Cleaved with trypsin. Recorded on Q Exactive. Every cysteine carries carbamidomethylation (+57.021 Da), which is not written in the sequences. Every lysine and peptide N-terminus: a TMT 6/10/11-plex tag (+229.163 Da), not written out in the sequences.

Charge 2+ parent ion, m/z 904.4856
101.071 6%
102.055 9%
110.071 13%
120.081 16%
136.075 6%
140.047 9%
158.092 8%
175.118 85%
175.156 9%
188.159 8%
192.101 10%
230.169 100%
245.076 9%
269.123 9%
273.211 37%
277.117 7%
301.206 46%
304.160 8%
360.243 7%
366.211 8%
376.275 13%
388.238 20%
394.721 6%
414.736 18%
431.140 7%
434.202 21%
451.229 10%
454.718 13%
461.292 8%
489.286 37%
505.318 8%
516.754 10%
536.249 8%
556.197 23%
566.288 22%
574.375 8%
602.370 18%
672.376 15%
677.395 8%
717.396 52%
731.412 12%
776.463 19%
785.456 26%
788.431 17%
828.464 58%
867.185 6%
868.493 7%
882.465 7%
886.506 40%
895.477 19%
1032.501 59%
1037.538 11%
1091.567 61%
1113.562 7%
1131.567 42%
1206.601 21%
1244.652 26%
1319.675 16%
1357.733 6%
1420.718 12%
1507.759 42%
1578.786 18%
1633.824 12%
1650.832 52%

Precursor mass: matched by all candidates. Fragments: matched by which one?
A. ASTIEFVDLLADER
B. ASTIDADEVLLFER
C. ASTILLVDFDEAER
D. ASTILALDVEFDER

B, i.e. ASTIDADEVLLFER. A count of matched b and y ions gives 12 for A, 20 for B, 11 for C and 11 for D.

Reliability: very strong
Labelled peaks: 102.06 is immonium E | 120.08 is immonium F | 158.09 is y1-NH3 | 175.12 is y1 | 230.17 is cleaved tag | 245.08 is internal DE | 273.21 is a1 | 277.12 is internal FE | 301.21 is b1 | 304.16 is y2 | 360.24 is a2 | 388.24 is b2 | 431.14 is internal DADE | 434.20 is y3-NH3 | 451.23 is y3 | 461.29 is a3 | 489.29 is b3 | 574.38 is a4 | 602.37 is b4 | 677.40 is y5 | 717.40 is b5 | 776.46 is y6 | 788.43 is b6 | 895.48 is parent-H2O^2 | 1032.50 is b8 | 1091.57 is y9 | 1113.56 is b9-H2O | 1131.57 is b9 | 1206.60 is y10 | 1244.65 is b10 | 1319.68 is y11 | 1357.73 is b11 | 1420.72 is y12 | 1507.76 is y13